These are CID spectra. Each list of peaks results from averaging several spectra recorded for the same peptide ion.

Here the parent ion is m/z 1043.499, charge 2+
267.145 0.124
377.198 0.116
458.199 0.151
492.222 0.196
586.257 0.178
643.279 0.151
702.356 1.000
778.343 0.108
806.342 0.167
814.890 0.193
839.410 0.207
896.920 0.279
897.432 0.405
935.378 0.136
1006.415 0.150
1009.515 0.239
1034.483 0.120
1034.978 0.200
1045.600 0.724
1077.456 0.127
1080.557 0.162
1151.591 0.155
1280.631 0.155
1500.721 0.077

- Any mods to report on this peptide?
  No.

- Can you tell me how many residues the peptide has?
  A total of 18 residues.

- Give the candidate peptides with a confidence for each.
  FFYQGYEAALGHPIDETK
Confidence in the match: very high

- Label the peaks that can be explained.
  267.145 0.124 a2
377.198 0.116 y3
458.199 0.151 b3
492.222 0.196 y4
586.257 0.178 b4
643.279 0.151 b5
702.356 1.000 y6
778.343 0.108 a6
806.342 0.167 b6
814.890 0.193 y15++
839.410 0.207 y7
896.920 0.279 n/a
897.432 0.405 n/a
935.378 0.136 b7
1006.415 0.150 b8
1009.515 0.239 y9
1034.483 0.120 prec-H2O++
1034.978 0.200 prec-NH3++
1045.600 0.724 n/a
1077.456 0.127 b9
1080.557 0.162 y10
1151.591 0.155 y11
1280.631 0.155 y12
1500.721 0.077 y14